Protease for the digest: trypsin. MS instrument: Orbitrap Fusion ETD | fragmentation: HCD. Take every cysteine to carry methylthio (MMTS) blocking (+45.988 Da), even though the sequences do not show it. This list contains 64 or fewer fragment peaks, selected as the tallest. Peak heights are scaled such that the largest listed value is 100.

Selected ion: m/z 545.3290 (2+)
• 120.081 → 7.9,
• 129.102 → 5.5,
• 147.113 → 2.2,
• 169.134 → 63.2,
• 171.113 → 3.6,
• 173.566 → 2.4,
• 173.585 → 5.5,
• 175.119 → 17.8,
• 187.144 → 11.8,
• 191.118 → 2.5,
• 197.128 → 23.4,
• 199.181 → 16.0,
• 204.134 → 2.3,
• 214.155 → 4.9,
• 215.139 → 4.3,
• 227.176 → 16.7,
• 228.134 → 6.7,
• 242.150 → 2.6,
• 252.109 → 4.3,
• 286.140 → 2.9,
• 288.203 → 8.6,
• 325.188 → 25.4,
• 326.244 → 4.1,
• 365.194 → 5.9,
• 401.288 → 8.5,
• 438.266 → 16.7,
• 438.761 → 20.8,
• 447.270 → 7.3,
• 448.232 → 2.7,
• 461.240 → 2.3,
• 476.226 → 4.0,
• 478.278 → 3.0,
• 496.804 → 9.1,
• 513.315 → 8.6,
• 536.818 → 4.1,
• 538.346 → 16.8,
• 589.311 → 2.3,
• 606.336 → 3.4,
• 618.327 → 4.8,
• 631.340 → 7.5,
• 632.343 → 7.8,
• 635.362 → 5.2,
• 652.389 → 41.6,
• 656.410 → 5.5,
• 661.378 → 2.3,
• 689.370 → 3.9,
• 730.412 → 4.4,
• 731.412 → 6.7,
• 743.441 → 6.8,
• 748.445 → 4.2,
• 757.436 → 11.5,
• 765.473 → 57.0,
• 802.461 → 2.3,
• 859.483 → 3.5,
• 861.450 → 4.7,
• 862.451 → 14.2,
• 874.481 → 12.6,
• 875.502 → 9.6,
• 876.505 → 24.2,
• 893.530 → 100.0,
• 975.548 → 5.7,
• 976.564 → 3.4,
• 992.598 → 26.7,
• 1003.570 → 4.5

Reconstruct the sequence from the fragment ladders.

The precursor sits at m/z 545.3290 with charge 2+, so the neutral mass is 1088.643 Da.

Reading the y ions from the C-terminus, with water plus a proton (19.018) as the start:
y1 175.119: +156.101 = R
y2 288.203: +113.084 = L/I
y3 401.288: +113.085 = L/I
y4 538.346: +137.058 = H
y5 652.389: +114.043 = N
y6 765.473: +113.084 = L/I
y7 893.530: +128.057 = Q
y8 992.598: +99.068 = V
The last y ion falls 97.05 short of MH+, which corresponds to P

b ladder from the N-terminus, baseline proton = 1.007:
b2 197.128: +196.121 = possibly P + V
b3 325.188: +128.060 = Q
b? 689.370: +364.182 = a gap, left open
b? 802.461: +113.091 = L/I
Subtract the last b ion from the whole peptide (MH+, less water): 269.18 = possibly L/I + R

Match: PVQINHILR, calculated mass 1088.645 Da. Note that the steps do not separate L from I.

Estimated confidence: 99%
Assigned peaks: 175.119 [y1], 288.203 [y2], 401.288 [y3], 538.346 [y4], 652.389 [y5], 765.473 [y6], 893.530 [y7], 447.270 [y7 2+], 992.598 [y8], 496.804 [y8 2+], 197.128 [b2], 325.188 [b3], 689.370 [b6], 802.461 [b7], 635.362 [y5-NH3], 748.445 [y6-NH3], 876.505 [y7-NH3], 438.761 [y7-NH3 2+], 169.134 [a2], 661.378 [a6], 536.818 [parent-NH3 2+], 199.181 [int. IL-CO], 214.155 [int. QI-CO], 227.176 [int. IL], 228.134 [int. VQ], 242.150 [int. QI], 252.109 [int. NH], 365.194 [int. INH], 478.278 [int. INHI]